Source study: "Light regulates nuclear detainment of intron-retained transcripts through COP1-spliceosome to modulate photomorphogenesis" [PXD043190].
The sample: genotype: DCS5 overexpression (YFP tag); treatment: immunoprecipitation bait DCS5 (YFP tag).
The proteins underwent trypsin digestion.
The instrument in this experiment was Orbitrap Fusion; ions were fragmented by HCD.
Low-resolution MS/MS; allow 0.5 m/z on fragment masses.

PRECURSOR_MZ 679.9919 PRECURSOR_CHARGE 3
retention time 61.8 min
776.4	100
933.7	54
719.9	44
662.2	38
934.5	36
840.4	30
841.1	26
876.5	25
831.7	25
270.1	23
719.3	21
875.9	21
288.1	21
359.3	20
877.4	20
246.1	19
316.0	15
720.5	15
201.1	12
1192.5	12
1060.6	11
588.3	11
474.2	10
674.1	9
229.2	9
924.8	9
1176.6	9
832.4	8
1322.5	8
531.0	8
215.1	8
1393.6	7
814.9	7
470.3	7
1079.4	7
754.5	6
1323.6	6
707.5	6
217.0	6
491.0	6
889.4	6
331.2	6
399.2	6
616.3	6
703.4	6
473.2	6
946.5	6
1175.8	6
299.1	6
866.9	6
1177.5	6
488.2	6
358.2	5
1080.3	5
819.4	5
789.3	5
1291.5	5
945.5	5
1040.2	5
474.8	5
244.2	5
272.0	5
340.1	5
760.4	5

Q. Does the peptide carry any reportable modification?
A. Negative.

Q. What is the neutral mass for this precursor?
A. (m/z − 1.00728) × 3 = 2036.954 Da.

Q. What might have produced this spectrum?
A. {"ATDAEIDFDDLSRDDLVK": "high, 99%"}

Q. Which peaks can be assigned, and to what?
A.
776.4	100 ?
933.7	54 y16^2+
719.9	44 ?
662.2	38 y11^2+
934.5	36 ?
840.4	30 b15^2+ or y14^2+
841.1	26 ?
876.5	25 ?
831.7	25 ?
270.1	23 b3-18
719.3	21 y12^2+
875.9	21 y15^2+
288.1	21 b3
359.3	20 y3
877.4	20 ?
246.1	19 y2
316.0	15 ?
720.5	15 ?
201.1	12 ?
1192.5	12 ?
1060.6	11 y9
588.3	11 y10^2+
474.2	10 y4
674.1	9 parent-18^3+
229.2	9 y2-17
924.8	9 ?
1176.6	9 ?
832.4	8 y7
1322.5	8 y11
531.0	8 y9^2+
215.1	8 ?
1393.6	7 ?
814.9	7 ?
470.3	7 b5-18
1079.4	7 ?
754.5	6 ?
1323.6	6 y11 isotope
707.5	6 ?
217.0	6 ?
491.0	6 ?
889.4	6 ?
331.2	6 ?
399.2	6 ?
616.3	6 ?
703.4	6 ?
473.2	6 y8^2+
946.5	6 b17^2+
1175.8	6 ?
299.1	6 ?
866.9	6 y15-18^2+
1177.5	6 ?
488.2	6 b5
358.2	5 ?
1080.3	5 ?
819.4	5 ?
789.3	5 ?
1291.5	5 ?
945.5	5 y8
1040.2	5 ?
474.8	5 ?
244.2	5 ?
272.0	5 ?
340.1	5 ?
760.4	5 ?

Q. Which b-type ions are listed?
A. b3, b5 and b17.

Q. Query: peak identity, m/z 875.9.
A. The signal at m/z 875.9 corresponds to y15^2+, namely the last 15 residues (AEIDFDDLSRDDLVK), charge 2+.